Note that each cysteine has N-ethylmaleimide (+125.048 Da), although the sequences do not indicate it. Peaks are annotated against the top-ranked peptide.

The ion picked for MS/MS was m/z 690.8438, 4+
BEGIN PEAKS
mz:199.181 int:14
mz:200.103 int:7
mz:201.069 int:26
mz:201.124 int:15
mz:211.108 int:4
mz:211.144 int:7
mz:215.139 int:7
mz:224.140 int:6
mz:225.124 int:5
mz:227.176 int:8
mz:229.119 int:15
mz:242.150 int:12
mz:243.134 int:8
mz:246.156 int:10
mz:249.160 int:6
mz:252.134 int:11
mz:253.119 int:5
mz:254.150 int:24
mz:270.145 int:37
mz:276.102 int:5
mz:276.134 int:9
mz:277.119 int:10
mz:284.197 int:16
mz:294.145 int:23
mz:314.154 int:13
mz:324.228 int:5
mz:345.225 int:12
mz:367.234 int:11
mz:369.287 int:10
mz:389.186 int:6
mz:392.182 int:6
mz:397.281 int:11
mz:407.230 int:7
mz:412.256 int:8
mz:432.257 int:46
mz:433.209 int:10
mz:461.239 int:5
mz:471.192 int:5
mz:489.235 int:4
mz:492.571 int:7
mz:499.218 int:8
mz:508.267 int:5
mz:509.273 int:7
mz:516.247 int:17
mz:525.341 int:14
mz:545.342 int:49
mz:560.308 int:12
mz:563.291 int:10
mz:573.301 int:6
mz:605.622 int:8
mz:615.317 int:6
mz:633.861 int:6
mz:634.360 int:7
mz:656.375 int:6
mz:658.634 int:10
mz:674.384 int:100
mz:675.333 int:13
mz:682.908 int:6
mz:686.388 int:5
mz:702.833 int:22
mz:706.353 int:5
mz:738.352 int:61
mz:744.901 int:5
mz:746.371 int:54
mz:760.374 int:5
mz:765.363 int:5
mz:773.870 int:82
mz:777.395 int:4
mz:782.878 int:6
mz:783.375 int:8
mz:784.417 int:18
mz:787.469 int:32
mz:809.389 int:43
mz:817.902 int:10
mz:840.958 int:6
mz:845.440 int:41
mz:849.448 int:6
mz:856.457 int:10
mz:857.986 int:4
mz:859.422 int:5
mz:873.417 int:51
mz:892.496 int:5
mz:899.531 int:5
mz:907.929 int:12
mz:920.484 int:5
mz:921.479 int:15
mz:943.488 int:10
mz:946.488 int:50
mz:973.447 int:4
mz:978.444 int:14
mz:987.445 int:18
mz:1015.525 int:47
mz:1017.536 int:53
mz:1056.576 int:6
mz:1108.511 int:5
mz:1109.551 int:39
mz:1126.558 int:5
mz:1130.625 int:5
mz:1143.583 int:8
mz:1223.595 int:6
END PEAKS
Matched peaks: y2 +AR at 246.156, y3 +V at 345.225, y4 +S at 432.257, y5 +L at 545.342, y6 +E at 674.384, y7 +I at 787.469, y8 +C at 1015.525, y8++ at 508.267, y9 +Q at 1143.583, b2 +M[Oxidation]Q at 276.102, b3 +L at 389.186, b8 at 978.444, b12++ at 702.833, b13++ +A at 738.352, b13+++ at 492.571, b14++ +A at 773.870, b14+++ at 516.247, b15++ +A at 809.389, b16++ +Q at 873.417, b17++ +C at 987.445, b17+++ at 658.634, b19++ +IE at 1108.511, y6-H2O at 656.375, y9-NH3 at 1126.558, y9-H2O++ at 563.291, b7-CH4SO at 777.395, b14-NH3++ at 765.363, internal AQ at 200.103, internal LS at 201.124, internal LE-CO at 215.139, internal LE-H2O at 225.124, internal QL at 242.150, internal LE at 243.134, internal CIE at 471.192
Candidate peptides:
1) M[Oxidation]QLSEHVHPSLEAAAQCIELSVAR [0.99]
Formula: C117H190N34O39S2
Monoisotopic mass: 2759.3371 Da
Mass error: +3.3 ppm
Intensity explained: 48%
Bond coverage: 14 of 23
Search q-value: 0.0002
Protein match: Complex I assembly factor Egm, mitochondrial (Egm, Q5U117)
Protein positions: 502-525
Precursor neutral mass: 2759.346 Da

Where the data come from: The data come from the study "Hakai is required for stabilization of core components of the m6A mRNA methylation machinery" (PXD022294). The sample was obtained from Drosophila melanogaster. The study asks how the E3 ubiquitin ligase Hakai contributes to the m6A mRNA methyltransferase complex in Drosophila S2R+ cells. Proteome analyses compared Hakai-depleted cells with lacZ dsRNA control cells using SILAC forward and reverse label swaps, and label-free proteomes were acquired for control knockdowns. Sample details: strain: S2R+; material: cells; silac mix: Hakai knockdown (heavy) vs lacZ control knockdown (light), forward. Digested with trypsin. How were the spectra acquired? On Q Exactive Plus, using HCD.